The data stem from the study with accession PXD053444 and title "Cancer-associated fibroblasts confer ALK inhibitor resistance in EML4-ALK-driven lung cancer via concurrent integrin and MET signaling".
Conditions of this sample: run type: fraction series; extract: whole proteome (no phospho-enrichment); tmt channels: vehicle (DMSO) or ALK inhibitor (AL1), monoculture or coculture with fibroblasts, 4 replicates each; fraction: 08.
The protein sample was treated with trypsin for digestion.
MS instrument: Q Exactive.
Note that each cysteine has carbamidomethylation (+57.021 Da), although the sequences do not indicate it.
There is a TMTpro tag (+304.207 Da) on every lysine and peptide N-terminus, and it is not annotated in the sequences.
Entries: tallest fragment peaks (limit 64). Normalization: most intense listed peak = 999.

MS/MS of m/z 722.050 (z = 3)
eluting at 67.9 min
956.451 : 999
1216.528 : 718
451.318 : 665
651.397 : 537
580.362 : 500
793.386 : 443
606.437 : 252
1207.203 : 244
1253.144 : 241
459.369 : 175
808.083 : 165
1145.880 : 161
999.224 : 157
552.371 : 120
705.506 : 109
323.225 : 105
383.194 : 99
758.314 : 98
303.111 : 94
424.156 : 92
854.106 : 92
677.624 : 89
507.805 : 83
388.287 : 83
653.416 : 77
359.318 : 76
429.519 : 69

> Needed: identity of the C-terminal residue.
Lysine, i.e. K.

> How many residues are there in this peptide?
13 residues long.

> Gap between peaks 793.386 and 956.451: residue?
The distance between the peaks is 163.065, which fits the residue mass of tyrosine (Y), 163.063.

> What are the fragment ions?
451.318 y1 +K; 580.362 y2 +E; 651.397 y3 +A; 793.386 b4; 956.451 b5 +Y; 1216.528 b7 +ME; 424.156 internal-EYM

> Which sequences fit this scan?
EETEYMELLAAEK, almost certain

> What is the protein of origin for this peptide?
Transmembrane and coiled-coil domain-containing protein 3 (TMCO3, Q6UWJ1), residues 149 to 161.

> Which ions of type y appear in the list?
y1, y2 and y3.

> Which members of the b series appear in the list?
b4, b5 and b7.

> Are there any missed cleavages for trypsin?
The peptide contains none.